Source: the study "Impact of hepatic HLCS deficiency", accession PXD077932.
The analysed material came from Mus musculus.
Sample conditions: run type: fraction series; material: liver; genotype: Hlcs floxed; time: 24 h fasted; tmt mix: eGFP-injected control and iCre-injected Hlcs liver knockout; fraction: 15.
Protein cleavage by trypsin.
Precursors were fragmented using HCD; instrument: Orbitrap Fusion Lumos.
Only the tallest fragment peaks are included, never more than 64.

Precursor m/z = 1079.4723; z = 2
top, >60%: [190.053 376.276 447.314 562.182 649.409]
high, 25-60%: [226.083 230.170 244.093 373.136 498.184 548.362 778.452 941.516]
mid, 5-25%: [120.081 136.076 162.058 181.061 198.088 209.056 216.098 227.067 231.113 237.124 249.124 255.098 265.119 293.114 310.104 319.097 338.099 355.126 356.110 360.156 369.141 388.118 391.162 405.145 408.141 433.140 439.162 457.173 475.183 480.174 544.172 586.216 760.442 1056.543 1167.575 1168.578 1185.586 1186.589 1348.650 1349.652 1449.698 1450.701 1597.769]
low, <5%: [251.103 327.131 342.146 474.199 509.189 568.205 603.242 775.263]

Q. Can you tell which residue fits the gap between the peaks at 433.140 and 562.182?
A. With a residue mass of 129.043, glutamate (E) matches the gap of 129.042.

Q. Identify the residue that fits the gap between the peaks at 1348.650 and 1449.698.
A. Peak-to-peak difference 101.048; matches threonine (T), residue mass 101.048.

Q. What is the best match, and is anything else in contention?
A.
1) (+42.01)-M(+15.99)ENEFTYEDYETTAK(+229.16), 0.99

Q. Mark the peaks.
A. 120.08 -> immonium F, 136.08 -> immonium Y, 162.06 -> a1, 190.05 -> b1, 216.10 -> internal EN-CO, 226.08 -> internal EN-H2O, 230.17 -> whole tag, 231.11 -> internal FT-H2O, 237.12 -> internal TY-CO, 244.09 -> internal EN, 249.12 -> internal FT, 255.10 -> b2-CH4SO, 265.12 -> internal TY, 293.11 -> internal YE, 319.10 -> b2, 355.13 -> internal ENE-H2O, 369.14 -> b3-CH4SO, 373.14 -> internal ENE, 376.28 -> y1, 391.16 -> internal NEF, 405.15 -> a3, 408.14 -> internal YED, 433.14 -> b3, 447.31 -> y2, 498.18 -> b4-CH4SO, 509.19 -> internal TYED, 544.17 -> b4-H2O, 548.36 -> y3, 562.18 -> b4, 649.41 -> y4, 760.44 -> y5-H2O, 778.45 -> y5, 941.52 -> y6, 1056.54 -> y7, 1167.58 -> y8-H2O, 1168.58 -> y8-H2O 13C, 1185.59 -> y8, 1186.59 -> y8 13C, 1348.65 -> y9, 1449.70 -> y10

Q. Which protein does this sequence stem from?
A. Purine nucleoside phosphorylase (Pnp, P23492), residues 1 to 15; the same sequence is also encoded elsewhere (other genes: 1).

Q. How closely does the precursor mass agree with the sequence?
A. Calculated m/z 1079.4722 implies an error of +0.1 ppm.

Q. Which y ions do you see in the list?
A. y1, y2, y3, y4, y5, y6, y7, y8, y9 and y10.